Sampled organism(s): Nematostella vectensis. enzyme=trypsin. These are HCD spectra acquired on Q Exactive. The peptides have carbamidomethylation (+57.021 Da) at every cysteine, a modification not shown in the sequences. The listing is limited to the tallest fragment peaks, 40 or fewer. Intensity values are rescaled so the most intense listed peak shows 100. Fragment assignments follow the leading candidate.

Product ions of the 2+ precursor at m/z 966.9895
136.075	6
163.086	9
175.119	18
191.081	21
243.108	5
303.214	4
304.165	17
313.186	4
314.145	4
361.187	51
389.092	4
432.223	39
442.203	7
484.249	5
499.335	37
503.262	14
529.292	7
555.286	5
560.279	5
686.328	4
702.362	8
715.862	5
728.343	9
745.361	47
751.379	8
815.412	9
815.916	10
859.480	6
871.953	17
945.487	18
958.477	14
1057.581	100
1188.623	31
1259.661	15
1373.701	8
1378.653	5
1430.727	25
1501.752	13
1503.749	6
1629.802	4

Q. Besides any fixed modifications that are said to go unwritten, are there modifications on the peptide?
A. Yes (carbamylation on the N-terminus).

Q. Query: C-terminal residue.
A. R (arginine).

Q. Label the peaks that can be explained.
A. 175.119 y1 +R; 303.214 y2 +K; 499.335 y4 +PV; 859.480 y7 +SCI; 1057.581 y9 +PT; 529.292 y9++; 1188.623 y10 +M; 1259.661 y11 +A; 1373.701 y12 +N; 1430.727 y13 +G; 715.862 y13++; 1501.752 y14 +A; 751.379 y14++; 815.412 y16++ +GA; 871.953 y17++ +L; 191.081 b1 +[Carbamyl]-F; 304.165 b2 +L; 361.187 b3 +G; 432.223 b4 +A; 503.262 b5 +A; 560.279 b6 +G; 745.361 b8 +NA; 163.086 a1; 958.477 parent-NH3++; 243.108 AGN internal; 313.186 LGAA internal; 314.145 AAGN internal; 815.916 y16++ isotope

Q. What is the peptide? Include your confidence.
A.
#1 [Carbamyl]-FLGAAGNAMPTSCIPVKR - 0.90